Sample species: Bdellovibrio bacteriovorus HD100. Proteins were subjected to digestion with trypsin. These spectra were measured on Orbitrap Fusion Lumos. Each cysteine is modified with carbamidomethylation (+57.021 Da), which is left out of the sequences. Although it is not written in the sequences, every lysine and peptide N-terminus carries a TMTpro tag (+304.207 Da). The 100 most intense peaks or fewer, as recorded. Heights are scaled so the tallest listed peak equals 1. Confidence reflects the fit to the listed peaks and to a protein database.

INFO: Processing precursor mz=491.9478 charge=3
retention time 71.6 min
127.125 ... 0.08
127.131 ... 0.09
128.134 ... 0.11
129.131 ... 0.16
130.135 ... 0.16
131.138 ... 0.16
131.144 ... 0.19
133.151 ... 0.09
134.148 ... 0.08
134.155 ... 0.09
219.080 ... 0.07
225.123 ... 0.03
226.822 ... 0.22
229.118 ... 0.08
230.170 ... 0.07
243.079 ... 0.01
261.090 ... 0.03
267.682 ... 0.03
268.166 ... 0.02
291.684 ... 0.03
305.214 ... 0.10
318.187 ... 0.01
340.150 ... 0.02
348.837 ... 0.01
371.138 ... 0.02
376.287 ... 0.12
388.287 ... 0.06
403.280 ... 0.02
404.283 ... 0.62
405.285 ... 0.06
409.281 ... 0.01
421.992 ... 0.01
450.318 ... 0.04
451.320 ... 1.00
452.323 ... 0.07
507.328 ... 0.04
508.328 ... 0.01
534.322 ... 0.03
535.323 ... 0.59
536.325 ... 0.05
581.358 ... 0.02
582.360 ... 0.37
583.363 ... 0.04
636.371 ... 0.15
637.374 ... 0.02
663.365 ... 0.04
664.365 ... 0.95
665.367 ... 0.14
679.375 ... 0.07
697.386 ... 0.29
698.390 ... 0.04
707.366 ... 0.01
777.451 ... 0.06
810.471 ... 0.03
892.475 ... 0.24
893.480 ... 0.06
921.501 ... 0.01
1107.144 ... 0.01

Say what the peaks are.
451.320 [y1 +K], 582.360 [y2 +M], 291.684 [y2 2+], 697.386 [y3 +D], 810.471 [y4 +L], 404.283 [b1 +V], 535.323 [b2 +M], 664.365 [b3 +E], 777.451 [b4 +L], 892.475 [b5 +D], 679.375 [y3-H2O], 921.501 [y5-H2O], 376.287 [a1], 507.328 [a2], 636.371 [a3], 229.118 [internal-LD], 243.079 [internal-ME-H2O], 261.090 [internal-ME], 305.214 [cleaved tag], 127.125 [reporter], 127.131 [reporter], 128.134 [reporter], 129.131 [reporter], 130.135 [reporter], 131.138 [reporter], 131.144 [reporter], 133.151 [reporter], 134.148 [reporter], 134.155 [reporter], 405.285 [b1 isotope], 452.323 [y1 isotope], 508.328 [a2 isotope], 536.325 [b2 isotope], 583.363 [y2 isotope], 637.374 [a3 isotope], 665.367 [b3 isotope], 698.390 [y3 isotope], 893.480 [b5 isotope]

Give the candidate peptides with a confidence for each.
VMELDMK
Est. probability: 0.99

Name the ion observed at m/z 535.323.
m/z 535.323 corresponds to b2, i.e. the first 2 residues (VM), charge 1+.

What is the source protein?
Putative membrane protein (yvqG, Q6MHB4), residues 108 to 114.

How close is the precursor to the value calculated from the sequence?
The calculated value is m/z 491.9482, and the resulting error is -0.8 ppm.

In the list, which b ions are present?
b1, b2, b3, b4 and b5.